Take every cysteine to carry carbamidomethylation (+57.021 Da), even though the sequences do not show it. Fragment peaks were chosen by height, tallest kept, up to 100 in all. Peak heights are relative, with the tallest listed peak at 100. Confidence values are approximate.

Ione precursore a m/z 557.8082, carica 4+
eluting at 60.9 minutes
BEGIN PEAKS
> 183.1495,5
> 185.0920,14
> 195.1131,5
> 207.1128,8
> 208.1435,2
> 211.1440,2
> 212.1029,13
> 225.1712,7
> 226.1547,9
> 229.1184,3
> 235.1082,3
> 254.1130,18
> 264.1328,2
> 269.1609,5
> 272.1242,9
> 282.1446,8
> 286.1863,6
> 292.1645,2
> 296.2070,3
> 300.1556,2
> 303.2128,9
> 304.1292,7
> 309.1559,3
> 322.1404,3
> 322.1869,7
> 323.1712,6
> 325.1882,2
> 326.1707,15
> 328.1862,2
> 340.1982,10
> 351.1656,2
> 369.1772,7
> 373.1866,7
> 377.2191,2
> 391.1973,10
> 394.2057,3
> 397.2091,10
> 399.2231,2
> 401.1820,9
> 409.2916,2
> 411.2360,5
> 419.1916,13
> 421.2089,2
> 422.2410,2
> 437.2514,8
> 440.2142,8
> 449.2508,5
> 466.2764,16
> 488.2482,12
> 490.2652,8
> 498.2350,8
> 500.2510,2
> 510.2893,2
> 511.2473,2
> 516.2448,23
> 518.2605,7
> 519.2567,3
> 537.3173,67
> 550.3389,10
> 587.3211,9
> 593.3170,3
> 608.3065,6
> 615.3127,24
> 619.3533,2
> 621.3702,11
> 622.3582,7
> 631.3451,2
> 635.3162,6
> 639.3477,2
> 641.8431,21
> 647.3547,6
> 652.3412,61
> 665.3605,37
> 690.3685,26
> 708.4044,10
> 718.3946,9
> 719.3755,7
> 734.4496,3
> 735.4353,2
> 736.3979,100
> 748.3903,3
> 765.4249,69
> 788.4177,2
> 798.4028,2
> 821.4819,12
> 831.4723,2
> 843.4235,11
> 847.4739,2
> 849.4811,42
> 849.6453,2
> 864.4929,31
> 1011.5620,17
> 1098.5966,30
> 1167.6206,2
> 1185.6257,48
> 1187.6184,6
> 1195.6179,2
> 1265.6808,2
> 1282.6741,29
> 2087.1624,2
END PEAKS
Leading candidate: KPNPLDALPPSSFVLDAYKR
Match probability: 0.99
Matched intensity: 86%; Bonds covered: 17 of 19; Measured neutral mass: 2227.204 Da; Order not shown by the fragments: K1-P2, K19-R20
Matched peaks: 183.15 [internal PL-CO] | 185.09 [internal PS] | 195.11 [internal PP] | 207.11 [internal SF-CO] | 208.14 [b2-H2O] | 211.14 [internal PL] | 212.10 [internal PN] | 226.15 [b2] | 229.12 [internal LD] | 235.11 [internal SF] | 254.11 [internal PSS-H2O] | 264.13 [internal PPS-H2O] | 269.16 [y4++] | 272.12 [internal PSS] | 282.14 [internal PPS] | 286.19 [y2-NH3] | 292.16 [internal YK] | 300.16 [internal LDA] | 303.21 [y2] | 304.13 [internal SSF-H2O] | 309.16 [internal PNP] | 322.14 [internal SSF] | 322.19 [b3-H2O] | 323.17 [b3-NH3] | 325.19 [internal NPL] | 326.17 [internal PLD] | 328.19 [internal VLD] | 340.20 [b3] | 369.18 [internal PPSS] | 397.21 [internal PLDA] | 399.22 [internal VLDA] | 419.19 [internal PSSF] | 421.21 [internal SSFV] | 422.24 [internal PNPL] | 437.25 [b4] | 440.21 [internal NPLD] | 449.25 [y3-NH3] | 466.28 [y3] | 510.29 [internal PLDAL] | 516.24 [internal PPSSF] | 518.26 [internal PSSFV] | 537.32 [y4] | 550.34 [b5] | 593.32 [y10++] | 608.31 [internal PNPLDA] | 615.31 [internal PPSSFV] | 631.35 [internal PSSFVL] | 635.32 [y5-NH3] | 641.84 [y11++] | 647.35 [b6-H2O] | 652.34 [y5] | 665.36 [b6] | 690.37 [y12++] | 708.40 [a7] | 718.39 [b7-H2O] | 719.38 [b7-NH3] | 736.40 [b7] | 765.42 [y6] | 821.48 [a8] | 831.47 [b8-H2O] | 847.47 [y7-NH3] | 849.48 [b8] | 864.49 [y7] | 1011.56 [y8] | 1098.60 [y9] | 1167.62 [y10-H2O] | 1185.63 [y10] | 1282.67 [y11]

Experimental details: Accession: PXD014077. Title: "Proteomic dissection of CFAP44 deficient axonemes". Origin (species): Leishmania mexicana MHOM/GT/2001/U1103. Promastigotes extracted with 1% octylglucoside, then 1M NaCl; flagellar skeletons purified by sucrose gradient centrifugation; FASP tryptic digestion; LC-MS/MS on Q Exactive; label-free quantitation (SINQ). The sample: strain: MHOM/GT/2001/U1103 Cas9 T7; material: flagellar skeletons (axonemes) of promastigotes; genotype: parental (Cas9 T7); extract: detergent- and salt-insoluble flagellar skeleton fraction. The peptides come from proteins digested with trypsin. The mass spectrometer used was Q Exactive, with HCD as the fragmentation method.